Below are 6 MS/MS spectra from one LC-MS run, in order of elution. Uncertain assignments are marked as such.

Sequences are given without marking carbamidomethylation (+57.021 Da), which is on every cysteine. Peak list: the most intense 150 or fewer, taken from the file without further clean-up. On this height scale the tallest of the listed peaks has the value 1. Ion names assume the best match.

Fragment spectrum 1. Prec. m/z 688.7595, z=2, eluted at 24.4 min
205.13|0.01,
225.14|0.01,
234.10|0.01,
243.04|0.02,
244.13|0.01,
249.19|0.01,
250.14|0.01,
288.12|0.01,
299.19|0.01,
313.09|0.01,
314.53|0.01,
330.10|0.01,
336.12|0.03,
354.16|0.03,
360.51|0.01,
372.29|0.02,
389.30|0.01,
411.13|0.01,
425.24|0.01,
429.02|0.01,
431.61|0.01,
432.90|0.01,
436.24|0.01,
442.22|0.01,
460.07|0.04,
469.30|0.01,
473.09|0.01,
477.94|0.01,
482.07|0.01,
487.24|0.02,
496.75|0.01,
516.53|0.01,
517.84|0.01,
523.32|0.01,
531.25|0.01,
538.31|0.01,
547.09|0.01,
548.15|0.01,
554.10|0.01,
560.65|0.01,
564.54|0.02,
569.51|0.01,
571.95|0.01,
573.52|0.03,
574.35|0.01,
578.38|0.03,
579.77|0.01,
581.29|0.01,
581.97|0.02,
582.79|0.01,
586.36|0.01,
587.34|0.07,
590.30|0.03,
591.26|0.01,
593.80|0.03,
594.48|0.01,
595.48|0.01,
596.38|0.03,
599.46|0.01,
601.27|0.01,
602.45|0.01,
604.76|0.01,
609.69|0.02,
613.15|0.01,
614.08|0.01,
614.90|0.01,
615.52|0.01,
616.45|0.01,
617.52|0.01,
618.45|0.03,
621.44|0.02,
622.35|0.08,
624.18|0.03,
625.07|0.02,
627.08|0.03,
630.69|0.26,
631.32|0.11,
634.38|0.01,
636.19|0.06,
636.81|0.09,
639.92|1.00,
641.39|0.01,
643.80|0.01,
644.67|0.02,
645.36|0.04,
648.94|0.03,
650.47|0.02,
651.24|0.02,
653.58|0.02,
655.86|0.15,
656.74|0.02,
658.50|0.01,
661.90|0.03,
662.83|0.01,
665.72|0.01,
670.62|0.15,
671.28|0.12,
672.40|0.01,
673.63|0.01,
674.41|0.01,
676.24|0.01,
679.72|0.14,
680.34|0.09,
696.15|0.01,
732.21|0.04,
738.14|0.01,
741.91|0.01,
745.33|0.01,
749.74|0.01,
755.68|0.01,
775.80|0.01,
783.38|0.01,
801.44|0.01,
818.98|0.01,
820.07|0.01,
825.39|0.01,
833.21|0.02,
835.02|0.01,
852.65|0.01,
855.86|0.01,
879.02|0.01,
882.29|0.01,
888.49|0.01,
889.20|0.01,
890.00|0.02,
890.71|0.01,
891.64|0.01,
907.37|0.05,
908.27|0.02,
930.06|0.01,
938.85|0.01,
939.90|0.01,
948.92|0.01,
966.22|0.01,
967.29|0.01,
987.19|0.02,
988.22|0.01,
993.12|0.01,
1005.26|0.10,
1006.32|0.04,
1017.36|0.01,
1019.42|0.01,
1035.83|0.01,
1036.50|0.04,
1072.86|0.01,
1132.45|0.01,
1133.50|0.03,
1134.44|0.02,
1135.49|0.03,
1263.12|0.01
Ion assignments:
m/z 243.04: y_2+ +HS
m/z 372.29: y_3+ +E
m/z 1133.50: y_10+
m/z 1005.26: b_9+
m/z 354.16: y_3-H2O+
m/z 596.38: y_11-H3PO4++
m/z 460.07: b_4-H3PO4+
m/z 907.37: b_9-H3PO4+
m/z 1036.50: b_10-H3PO4+
m/z 587.34: b_11-H3PO4++
m/z 639.92: parent-H3PO4++
m/z 679.72: parent-H2O++
m/z 908.27: b_9-H3PO4+ M+1
m/z 1006.32: b_9+ M+1
Top hit: SRS[+79.9663]FSSSADEHS
How sure: 0.40
Other contenders: SRSFS[+79.9663]SSADEHS 0.30; SRSFSS[+79.9663]SADEHS 0.15; S[+79.9663]RSFSSSADEHS 0.10
The peaks do not settle the modification site.
Protein: Small glutamine-rich tetratricopeptide repeat-containing protein beta (Sgtb, Q8VD33)
Precursor neutral mass: 1375.504 Da

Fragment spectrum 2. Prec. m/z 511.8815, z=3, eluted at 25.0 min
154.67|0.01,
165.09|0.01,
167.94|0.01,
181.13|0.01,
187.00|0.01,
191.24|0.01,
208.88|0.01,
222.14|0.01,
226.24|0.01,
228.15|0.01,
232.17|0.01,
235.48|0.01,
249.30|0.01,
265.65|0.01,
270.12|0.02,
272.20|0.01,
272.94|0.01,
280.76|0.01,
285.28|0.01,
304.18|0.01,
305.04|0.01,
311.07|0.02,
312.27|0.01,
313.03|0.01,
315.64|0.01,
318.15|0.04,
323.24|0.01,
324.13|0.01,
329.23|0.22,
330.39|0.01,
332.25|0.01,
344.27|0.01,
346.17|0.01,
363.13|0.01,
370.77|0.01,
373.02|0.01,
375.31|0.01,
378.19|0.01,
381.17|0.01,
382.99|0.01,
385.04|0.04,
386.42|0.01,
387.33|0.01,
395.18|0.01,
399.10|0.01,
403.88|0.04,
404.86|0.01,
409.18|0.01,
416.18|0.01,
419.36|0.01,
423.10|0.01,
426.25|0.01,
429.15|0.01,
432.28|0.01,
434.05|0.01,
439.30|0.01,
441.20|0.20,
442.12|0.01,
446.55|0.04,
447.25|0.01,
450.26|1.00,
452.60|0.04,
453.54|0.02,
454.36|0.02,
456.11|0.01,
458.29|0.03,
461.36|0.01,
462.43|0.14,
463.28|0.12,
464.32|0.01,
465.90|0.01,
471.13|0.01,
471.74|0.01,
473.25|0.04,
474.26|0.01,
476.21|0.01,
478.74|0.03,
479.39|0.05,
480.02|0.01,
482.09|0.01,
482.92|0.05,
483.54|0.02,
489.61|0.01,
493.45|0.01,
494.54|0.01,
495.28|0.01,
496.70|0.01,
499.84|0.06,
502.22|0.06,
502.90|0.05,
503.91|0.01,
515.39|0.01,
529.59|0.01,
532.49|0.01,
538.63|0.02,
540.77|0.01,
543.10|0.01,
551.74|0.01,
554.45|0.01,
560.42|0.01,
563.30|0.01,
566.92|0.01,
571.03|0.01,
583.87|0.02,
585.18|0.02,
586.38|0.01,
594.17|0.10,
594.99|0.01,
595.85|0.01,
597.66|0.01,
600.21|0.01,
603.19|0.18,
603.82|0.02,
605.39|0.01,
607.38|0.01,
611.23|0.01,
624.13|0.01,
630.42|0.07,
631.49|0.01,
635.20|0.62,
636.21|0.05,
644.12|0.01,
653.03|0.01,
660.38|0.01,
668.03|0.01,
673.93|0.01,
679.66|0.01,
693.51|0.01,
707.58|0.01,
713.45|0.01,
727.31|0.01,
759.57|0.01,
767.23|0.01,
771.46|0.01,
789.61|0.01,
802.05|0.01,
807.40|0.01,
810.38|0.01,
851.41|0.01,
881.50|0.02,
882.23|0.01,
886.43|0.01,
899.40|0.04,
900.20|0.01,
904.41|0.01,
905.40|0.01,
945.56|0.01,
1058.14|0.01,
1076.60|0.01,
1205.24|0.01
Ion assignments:
m/z 329.23: y_3+ +PGR
m/z 458.29: y_4+ +E
m/z 630.42: y_6+ +DG
m/z 899.40: y_9+ +PGD
m/z 450.26: y_9++
m/z 635.20: b_5+
m/z 452.60: b_8++ +PGD
m/z 538.63: b_10++ +DG
m/z 881.50: y_9-H2O+
m/z 403.88: b_8-H3PO4++
m/z 594.17: b_11-H2O++
m/z 441.20: y_4-NH3+ or y_9-H2O++
m/z 603.19: b_11++ or b_12-H3PO4++
m/z 631.49: y_6+ M+1
m/z 636.21: b_5+ M+1
Top hit: RAT[+79.9663]PEPGDDGEPGR
How sure: 0.90
Other contenders: none
Elemental formula: C58H93N20O27P
Precursor neutral mass: 1532.623 Da

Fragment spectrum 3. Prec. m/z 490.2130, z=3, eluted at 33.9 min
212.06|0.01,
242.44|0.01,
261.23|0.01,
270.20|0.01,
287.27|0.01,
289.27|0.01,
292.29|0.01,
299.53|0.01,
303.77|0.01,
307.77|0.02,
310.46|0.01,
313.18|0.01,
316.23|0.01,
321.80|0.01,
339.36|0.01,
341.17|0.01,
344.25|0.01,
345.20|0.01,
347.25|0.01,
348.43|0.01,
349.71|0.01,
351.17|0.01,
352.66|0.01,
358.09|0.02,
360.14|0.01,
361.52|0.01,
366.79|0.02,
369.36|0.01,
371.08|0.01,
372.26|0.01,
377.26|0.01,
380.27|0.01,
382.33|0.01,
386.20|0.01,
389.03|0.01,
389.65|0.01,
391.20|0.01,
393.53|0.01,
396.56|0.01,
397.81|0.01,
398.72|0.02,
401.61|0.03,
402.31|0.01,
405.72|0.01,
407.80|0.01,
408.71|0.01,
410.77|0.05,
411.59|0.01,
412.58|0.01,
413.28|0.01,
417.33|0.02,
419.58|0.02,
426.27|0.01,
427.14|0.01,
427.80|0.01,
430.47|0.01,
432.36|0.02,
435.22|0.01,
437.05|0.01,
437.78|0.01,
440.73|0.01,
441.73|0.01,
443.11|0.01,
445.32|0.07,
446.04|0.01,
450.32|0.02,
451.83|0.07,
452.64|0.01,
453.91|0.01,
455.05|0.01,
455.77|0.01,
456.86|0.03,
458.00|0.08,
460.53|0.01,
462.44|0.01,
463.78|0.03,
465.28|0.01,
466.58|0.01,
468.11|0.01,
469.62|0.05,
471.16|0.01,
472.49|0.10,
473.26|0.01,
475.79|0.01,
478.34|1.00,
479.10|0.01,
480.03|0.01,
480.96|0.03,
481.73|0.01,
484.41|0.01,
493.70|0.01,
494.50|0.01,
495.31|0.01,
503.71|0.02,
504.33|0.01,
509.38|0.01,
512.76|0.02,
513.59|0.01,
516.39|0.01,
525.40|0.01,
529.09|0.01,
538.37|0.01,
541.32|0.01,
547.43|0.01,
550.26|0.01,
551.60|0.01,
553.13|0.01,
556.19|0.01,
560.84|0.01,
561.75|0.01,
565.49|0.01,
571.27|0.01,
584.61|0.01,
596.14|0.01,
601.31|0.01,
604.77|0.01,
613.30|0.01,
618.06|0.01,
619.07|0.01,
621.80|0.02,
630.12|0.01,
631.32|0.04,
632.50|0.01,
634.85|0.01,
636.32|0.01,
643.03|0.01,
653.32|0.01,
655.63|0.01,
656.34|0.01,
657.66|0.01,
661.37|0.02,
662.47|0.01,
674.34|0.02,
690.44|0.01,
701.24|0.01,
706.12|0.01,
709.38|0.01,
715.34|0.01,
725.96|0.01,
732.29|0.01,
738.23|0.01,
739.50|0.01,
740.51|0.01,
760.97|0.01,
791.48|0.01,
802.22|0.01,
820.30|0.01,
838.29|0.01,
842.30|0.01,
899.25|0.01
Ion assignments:
m/z 358.09: y_3+ +PNK
m/z 445.32: y_4+ +S
m/z 631.32: y_5+ +W
m/z 410.77: b_7-H2O++
m/z 463.78: b_8-H3PO4++
m/z 632.50: y_5+ M+1
Top hit: FHS[+79.9663]PSTTWSPNK
How sure: 0.70
Other contenders: FHSPS[+79.9663]TTWSPNK 0.25; FHSPST[+79.9663]TWSPNK 0.05
The peaks do not settle the modification site.
Protein: MKIAA3013 protein (Scaf11, Q6ZPE9)
Precursor neutral mass: 1467.617 Da

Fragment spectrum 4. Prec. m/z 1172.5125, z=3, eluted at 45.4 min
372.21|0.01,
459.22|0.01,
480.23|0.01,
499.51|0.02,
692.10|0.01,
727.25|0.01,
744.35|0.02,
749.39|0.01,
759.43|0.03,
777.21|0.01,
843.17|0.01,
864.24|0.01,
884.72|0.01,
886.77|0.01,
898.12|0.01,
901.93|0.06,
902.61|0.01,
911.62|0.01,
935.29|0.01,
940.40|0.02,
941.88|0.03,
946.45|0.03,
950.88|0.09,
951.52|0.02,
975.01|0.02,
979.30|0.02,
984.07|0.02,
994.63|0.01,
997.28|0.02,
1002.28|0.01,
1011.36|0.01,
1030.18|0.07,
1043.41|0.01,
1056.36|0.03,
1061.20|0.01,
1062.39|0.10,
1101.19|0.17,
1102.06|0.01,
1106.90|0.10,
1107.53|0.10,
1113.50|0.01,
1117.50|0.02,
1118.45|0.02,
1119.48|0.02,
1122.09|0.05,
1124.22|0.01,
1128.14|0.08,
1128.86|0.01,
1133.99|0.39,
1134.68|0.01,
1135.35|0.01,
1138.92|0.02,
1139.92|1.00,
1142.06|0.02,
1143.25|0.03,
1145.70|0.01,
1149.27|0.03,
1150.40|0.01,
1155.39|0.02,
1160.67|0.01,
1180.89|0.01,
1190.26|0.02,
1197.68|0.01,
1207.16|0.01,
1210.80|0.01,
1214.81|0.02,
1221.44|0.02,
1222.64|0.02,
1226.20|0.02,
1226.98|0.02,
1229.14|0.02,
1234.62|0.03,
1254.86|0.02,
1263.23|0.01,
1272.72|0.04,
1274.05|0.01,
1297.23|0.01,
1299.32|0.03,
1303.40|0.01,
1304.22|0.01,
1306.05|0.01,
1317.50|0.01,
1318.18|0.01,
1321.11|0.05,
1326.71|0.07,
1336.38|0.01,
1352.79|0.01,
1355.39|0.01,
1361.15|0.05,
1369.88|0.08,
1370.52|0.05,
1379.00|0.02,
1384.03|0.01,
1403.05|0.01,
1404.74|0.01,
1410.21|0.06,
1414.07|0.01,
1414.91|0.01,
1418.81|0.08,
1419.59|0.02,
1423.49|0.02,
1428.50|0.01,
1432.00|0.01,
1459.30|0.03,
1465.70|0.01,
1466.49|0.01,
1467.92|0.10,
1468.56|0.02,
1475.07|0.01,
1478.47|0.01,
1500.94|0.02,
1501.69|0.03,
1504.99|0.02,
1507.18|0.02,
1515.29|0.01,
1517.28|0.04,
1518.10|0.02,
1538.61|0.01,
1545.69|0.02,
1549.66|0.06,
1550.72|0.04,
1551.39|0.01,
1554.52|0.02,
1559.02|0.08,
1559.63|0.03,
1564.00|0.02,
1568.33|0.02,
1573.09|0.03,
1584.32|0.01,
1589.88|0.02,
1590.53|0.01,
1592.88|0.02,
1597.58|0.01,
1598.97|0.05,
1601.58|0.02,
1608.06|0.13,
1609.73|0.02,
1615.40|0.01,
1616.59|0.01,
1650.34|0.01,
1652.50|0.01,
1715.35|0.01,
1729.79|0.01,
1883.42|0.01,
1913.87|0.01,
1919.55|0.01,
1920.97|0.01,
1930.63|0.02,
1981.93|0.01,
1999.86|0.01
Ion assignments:
m/z 1234.62: y_12+
m/z 1418.81: y_14+ +PS
m/z 950.88: y_18++
m/z 1326.71: y_24++
m/z 1467.92: y_27++ +PVS
m/z 1549.66: y_28++ +Y
m/z 1062.39: y_29+++ +S
m/z 1101.19: y_30+++ +D
m/z 1117.50: b_10+
m/z 901.93: y_18-H3PO4++
m/z 1321.11: y_25-H3PO4++
m/z 1361.15: y_25-H2O++
m/z 1459.30: y_27-H2O++
m/z 1500.94: y_28-H3PO4++
m/z 1423.49: b_26-H3PO4++
m/z 1559.02: b_29-H3PO4++
m/z 1608.06: b_29++ or b_30-H3PO4++
m/z 1139.92: parent-H3PO4+++
m/z 1118.45: b_10+ M+1
Top hit: SQDSYPVSPRPFSS[+79.9663]PSMS[+79.9663]PSHGMSIHSLAPGK
How sure: 0.55
Other contenders: SQDSYPVSPRPFS[+79.9663]SPSMS[+79.9663]PSHGMSIHSLAPGK 0.15; SQDSYPVSPRPFSS[+79.9663]PSMSPS[+79.9663]HGMSIHSLAPGK 0.05
The peaks do not settle the modification site.
Precursor neutral mass: 3514.516 Da

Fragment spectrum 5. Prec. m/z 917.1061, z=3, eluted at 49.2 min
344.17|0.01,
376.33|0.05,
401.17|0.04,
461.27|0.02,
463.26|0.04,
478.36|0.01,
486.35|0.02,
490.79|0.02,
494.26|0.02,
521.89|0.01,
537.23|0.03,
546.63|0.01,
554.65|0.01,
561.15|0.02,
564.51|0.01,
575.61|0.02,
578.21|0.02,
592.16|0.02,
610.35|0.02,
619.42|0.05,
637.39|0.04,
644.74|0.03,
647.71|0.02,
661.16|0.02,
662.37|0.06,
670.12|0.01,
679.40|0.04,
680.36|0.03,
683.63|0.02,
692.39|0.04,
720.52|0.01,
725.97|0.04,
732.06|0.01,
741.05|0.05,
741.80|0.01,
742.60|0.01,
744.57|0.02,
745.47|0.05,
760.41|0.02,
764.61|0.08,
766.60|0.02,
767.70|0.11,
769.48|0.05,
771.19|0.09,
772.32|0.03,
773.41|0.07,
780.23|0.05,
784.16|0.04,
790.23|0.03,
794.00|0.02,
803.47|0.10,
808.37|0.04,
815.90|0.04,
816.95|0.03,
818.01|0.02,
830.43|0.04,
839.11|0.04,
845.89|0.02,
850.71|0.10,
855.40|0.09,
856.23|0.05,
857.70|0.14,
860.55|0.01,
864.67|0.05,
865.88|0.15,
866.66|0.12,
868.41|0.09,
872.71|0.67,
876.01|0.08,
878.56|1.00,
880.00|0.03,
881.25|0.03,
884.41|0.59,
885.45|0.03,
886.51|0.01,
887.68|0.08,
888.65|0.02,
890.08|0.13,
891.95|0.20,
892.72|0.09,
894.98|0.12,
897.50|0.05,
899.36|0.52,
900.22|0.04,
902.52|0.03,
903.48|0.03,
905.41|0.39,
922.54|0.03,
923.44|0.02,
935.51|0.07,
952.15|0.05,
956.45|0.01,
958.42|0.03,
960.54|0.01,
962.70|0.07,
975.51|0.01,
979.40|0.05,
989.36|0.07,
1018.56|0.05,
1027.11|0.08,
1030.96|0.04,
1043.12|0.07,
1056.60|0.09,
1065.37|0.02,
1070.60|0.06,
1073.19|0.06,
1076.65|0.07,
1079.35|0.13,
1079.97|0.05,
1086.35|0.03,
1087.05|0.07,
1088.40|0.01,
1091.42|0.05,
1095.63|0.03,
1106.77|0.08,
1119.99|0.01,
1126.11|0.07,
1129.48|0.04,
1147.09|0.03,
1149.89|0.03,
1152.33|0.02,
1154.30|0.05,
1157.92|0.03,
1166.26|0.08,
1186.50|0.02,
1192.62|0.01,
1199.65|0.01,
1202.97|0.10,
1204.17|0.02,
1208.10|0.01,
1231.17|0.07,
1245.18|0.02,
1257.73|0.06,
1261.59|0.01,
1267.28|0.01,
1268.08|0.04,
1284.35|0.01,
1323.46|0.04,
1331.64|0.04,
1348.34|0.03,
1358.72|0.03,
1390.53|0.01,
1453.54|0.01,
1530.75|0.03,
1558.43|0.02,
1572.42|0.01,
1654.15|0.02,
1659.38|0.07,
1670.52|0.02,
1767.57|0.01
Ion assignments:
m/z 401.17: y_3+ +PER
m/z 1323.46: y_11+
m/z 767.70: y_13++ +PL
m/z 1079.35: y_19++
m/z 803.47: y_21+++ +HL
m/z 679.40: b_6+
m/z 808.37: b_7+ +E
m/z 1018.56: b_9+ +LP
m/z 865.88: y_16-H3PO4++
m/z 922.54: y_17-H3PO4++
m/z 1027.11: y_18-H2O++
m/z 1087.05: y_20-H3PO4++
m/z 1126.11: b_21-H3PO4++
m/z 1166.26: b_21-H2O++
m/z 884.41: parent-H3PO4+++
Top hit: ELVHLSELPPTPLHISEDSSS[+79.9663]PER
How sure: 0.75
Other contenders: ELVHLSELPPTPLHISEDS[+79.9663]SSPER 0.15; ELVHLSELPPTPLHISEDSS[+79.9663]SPER 0.10
The peaks do not settle the modification site.
Protein: NAD-dependent protein deacetylase sirtuin-1 (Sirt1, Q923E4)
Precursor neutral mass: 2748.296 Da

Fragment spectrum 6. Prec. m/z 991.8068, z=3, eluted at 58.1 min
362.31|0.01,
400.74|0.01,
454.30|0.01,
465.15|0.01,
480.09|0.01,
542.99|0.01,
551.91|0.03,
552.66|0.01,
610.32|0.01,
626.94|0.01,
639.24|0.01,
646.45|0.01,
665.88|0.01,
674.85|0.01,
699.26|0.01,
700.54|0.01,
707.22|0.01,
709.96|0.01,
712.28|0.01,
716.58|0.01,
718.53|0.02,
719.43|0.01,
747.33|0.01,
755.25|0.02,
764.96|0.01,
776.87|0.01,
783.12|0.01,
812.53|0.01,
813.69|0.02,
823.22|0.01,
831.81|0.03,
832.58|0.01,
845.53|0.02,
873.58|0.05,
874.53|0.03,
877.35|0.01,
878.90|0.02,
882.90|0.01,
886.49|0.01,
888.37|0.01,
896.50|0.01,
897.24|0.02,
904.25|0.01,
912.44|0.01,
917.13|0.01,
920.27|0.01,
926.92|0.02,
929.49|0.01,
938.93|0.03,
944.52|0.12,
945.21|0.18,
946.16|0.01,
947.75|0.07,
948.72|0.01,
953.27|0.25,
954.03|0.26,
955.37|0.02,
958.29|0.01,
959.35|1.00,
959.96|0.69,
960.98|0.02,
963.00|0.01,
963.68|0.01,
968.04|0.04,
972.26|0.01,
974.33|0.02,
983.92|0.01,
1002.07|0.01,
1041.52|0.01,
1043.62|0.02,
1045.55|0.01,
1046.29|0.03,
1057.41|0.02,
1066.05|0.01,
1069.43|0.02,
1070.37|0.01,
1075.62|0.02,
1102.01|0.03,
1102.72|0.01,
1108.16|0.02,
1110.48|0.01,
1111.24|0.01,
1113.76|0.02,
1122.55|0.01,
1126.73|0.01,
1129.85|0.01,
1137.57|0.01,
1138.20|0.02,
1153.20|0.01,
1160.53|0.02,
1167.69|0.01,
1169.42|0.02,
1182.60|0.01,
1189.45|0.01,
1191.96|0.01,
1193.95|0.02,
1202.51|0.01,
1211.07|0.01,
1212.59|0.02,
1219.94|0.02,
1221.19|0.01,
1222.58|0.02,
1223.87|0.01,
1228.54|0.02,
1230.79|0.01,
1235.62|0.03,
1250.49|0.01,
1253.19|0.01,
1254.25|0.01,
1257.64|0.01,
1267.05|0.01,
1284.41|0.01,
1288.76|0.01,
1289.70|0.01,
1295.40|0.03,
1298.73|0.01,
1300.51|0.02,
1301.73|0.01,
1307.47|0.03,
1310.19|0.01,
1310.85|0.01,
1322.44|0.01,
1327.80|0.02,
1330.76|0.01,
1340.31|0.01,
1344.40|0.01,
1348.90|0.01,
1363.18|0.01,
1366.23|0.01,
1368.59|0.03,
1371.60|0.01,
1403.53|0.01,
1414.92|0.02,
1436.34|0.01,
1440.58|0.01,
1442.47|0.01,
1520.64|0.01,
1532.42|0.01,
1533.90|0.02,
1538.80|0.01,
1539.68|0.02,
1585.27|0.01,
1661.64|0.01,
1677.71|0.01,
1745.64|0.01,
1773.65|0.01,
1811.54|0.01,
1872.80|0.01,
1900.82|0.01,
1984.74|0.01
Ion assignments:
m/z 845.53: y_7+
m/z 551.91: y_9++ +EK
m/z 953.27: y_16++
m/z 873.58: y_22+++
m/z 954.03: b_8+
m/z 1069.43: b_9+ +D
m/z 1295.40: b_11+ +LL
m/z 878.90: b_15++
m/z 959.35: parent-H3PO4+++
m/z 1070.37: b_9+ M+1
Top hit: S[+79.9663]TSLSRLEDLLQDSMDEKEQLIQSK
How sure: 0.40
Other contenders: STSLS[+79.9663]RLEDLLQDSMDEKEQLIQSK 0.30; STS[+79.9663]LSRLEDLLQDSMDEKEQLIQSK 0.15; ST[+79.9663]SLSRLEDLLQDSMDEKEQLIQSK 0.10
The peaks do not settle the modification site.
Protein: Microtubule-actin cross-linking factor 1, isoforms 1/2/3/4 (Macf1, Q9QXZ0)
Precursor neutral mass: 2972.399 Da

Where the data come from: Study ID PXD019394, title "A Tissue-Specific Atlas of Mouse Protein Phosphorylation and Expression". Origin (species): Mus musculus. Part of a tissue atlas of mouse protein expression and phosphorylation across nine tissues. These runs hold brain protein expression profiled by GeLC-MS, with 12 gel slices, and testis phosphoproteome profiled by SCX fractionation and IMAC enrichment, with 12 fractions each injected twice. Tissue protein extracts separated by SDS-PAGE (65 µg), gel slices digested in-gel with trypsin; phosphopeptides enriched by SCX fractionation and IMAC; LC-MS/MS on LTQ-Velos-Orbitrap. The proteins underwent trypsin digestion. Frag. method: CID. MS2 resolution: low (0.5 m/z tolerance).